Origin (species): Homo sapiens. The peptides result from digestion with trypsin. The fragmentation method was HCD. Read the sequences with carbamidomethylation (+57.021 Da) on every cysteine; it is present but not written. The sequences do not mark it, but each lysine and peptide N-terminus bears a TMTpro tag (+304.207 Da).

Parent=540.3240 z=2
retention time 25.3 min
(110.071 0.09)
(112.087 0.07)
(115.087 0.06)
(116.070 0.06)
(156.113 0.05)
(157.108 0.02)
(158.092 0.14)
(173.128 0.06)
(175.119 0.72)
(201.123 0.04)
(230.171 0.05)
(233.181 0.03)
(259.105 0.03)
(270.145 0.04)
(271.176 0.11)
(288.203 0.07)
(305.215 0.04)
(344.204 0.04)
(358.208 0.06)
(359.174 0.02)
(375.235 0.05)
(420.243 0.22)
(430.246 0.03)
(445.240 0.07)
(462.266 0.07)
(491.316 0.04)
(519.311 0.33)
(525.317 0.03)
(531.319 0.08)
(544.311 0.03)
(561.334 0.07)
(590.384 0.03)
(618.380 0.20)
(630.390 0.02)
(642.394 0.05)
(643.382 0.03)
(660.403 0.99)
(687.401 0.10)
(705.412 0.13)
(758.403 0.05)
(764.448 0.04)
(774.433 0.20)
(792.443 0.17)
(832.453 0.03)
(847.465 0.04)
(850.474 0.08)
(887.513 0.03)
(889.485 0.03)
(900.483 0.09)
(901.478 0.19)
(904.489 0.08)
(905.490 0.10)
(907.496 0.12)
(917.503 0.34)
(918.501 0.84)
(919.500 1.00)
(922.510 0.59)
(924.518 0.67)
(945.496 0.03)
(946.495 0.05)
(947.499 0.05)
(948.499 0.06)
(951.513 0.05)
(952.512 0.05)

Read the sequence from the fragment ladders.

Precursor: m/z 540.3240; charge: 2+; neutral mass: 1078.633 Da.

Stepping through the y ions from the C-terminus, beginning from water plus a proton (19.018):
y1 175.119: +156.101 = R
y2 288.203: +113.084 = L/I
y3 375.235: +87.032 = S
y4 462.266: +87.031 = S
y5 561.334: +99.068 = V
y6 660.403: +99.069 = V
Last y ion to MH+: 419.24 = D with the terminal +304.21

From a start of one proton (1.007), the b ions read from the N-terminal end:
b1 420.243: +419.236 = D with the terminal +304.21
b2 519.311: +99.068 = V
b3 618.380: +99.069 = V
b4 705.412: +87.032 = S
b5 792.443: +87.031 = S
From the final b ion to the whole peptide (MH+ minus water): 269.19 = a gap that may be L/I + R (this step gives no order)

So the match is DVVSSLR, and its mass works out to 1078.631 Da. The ladders do not distinguish L from I.

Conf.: 99%
Fragment assignments: [(112.087, "immonium R-NH3"), (157.108, "y1-H2O"), (158.092, "y1-NH3"), (173.128, "SL-CO internal"), (175.119, "y1"), (201.123, "SL internal"), (271.176, "y2-NH3"), (288.203, "y2"), (305.215, "tag ion"), (358.208, "y3-NH3"), (375.235, "y3"), (420.243, "b1"), (445.240, "y4-NH3"), (462.266, "y4"), (491.316, "a2"), (519.311, "b2"), (531.319, "p-H2O^2"), (544.311, "y5-NH3"), (561.334, "y5"), (590.384, "a3"), (618.380, "b3"), (642.394, "y6-H2O"), (643.382, "y6-NH3"), (660.403, "y6"), (687.401, "b4-H2O"), (705.412, "b4"), (764.448, "a5"), (774.433, "b5-H2O"), (792.443, "b5"), (887.513, "b6-H2O")]